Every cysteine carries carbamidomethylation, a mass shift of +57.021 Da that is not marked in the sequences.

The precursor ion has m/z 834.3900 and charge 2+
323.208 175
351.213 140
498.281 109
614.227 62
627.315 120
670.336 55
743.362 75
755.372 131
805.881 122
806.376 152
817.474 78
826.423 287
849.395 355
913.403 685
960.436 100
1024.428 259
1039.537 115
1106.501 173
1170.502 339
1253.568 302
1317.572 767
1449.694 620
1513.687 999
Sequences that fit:
1. GPPVFEQPEM[Oxidation]TYEK (prob. 80%)
2. GPPVFEQP[Oxidation]EMTYEK (prob. 5%)
Too few site-determining ions to place the modification firmly.
Ion assignments (top candidate): 498.281 [b5], 627.315 [b6], 755.372 [b7], 805.881 [y13^2], 806.376 [y13^2 13C], 913.403 [y7], 1024.428 [y8-17], 1106.501 [y9-64], 1170.502 [y9], 1253.568 [y10-64], 1317.572 [y10], 1449.694 [y12-64], 1513.687 [y12]

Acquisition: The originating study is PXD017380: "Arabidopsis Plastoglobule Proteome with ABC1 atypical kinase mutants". Sample origin: Arabidopsis thaliana. Protease: trypsin. Data were collected on Q Exactive.